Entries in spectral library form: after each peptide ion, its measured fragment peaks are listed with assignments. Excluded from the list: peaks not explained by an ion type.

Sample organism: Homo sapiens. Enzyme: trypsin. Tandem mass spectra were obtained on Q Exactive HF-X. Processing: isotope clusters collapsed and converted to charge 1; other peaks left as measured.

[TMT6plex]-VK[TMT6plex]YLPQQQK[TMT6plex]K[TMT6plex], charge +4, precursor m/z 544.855
230.171(100) cleaved tag; 1214.765(35) y6; 849.562(32) b3; 821.567(24) a3; 376.277(22) y1; 686.498(12) b2; 481.827(12) b4(2+); 329.238(7) b1;
136.076(6) immonium Y; 301.245(5) a1; 1187.761(4) b6; 989.652(4) y4; 658.503(4) a2; 101.071(3) immonium Q; 1117.713(3) y5
Match confidence: very high, 99%

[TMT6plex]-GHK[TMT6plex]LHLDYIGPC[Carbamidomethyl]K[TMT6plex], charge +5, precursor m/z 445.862
1259.765(100) b7; 1031.654(26) b5; 110.071(23) immonium H; 894.594(23) b4; 376.277(22) y1; 1003.659(22) a5; 536.307(21) y2; 230.171(17) cleaved tag;
1394.833(14) a8; 781.510(10) b3; 1422.829(8) b8; 136.076(8) immonium Y; 633.360(8) y3; 866.600(7) a4; 1144.738(4) b6; 753.515(2) a3;
366.178(2) internal HLD; 1116.743(1) a6
Match confidence: very high, 99%

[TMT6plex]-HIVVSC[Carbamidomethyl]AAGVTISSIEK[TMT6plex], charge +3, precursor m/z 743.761
230.171(100) cleaved tag; 376.277(54) y1; 110.072(50) immonium H; 678.452(36) b4; 505.319(35) y2; 579.384(32) b3; 792.470(28) y5; 996.553(25) b7;
1124.613(24) b9; 1067.591(19) b8; 925.516(17) b6; 102.055(17) immonium E; 480.315(16) b2; 907.506(14) b6-H2O; 765.484(14) b5; 705.439(14) y4;
747.474(11) b5-H2O; 367.230(11) b1; 618.405(11) y3; 1006.603(10) y7; 544.331(9) y8-H2O(2+); 133.043(8) immonium C(cam); 905.554(7) y6; 487.309(7) y2-H2O
Match confidence: very high, 99%

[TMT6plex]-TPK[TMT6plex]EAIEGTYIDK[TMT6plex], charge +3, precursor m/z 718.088
230.171(100) cleaved tag; 2152.260(51) prec; 246.157(42) y2(2+); 376.277(38) y1; 985.611(21) b5; 331.219(17) b1; 136.076(15) immonium Y; 914.574(15) b4;
1227.737(13) b7; 1098.696(10) b6; 303.224(9) a1; 491.304(9) y2; 1385.809(9) b9; 1070.700(9) a6; 604.389(8) y3; 1284.760(7) b8;
925.521(7) y6; 957.616(6) a5; 767.450(5) y4; 1776.985(5) b12; 1054.566(5) y7; 1548.872(4) b10; 1357.813(4) a9; 1520.877(4) a10;
1199.744(3) a7
Match confidence: very high, 99%

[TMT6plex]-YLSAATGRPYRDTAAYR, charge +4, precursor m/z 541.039
2161.145(100) prec; 136.076(64) immonium Y; 230.171(58) cleaved tag; 175.120(56) y1; 393.235(34) b1; 593.352(30) b3; 1409.698(29) y12-NH3; 1112.551(26) y9;
664.389(25) b4; 1308.650(23) y11-NH3; 581.306(22) y5; 1638.805(20) y15-NH3; 506.319(20) b2; 575.342(18) b3-H2O; 1480.733(18) y13-NH3; 1095.528(16) y9-NH3;
112.087(15) immonium R-NH3; 158.093(14) y1-NH3; 480.258(12) y4; 696.333(12) y6; 735.428(9) b5; 321.157(8) y2-NH3; 365.240(8) a1; 409.220(7) y3;
1823.967(7) b15; 1752.935(6) b14; 338.183(6) y2; 1049.598(5) b8; 1563.824(5) b12-NH3
Match confidence: very high, 99%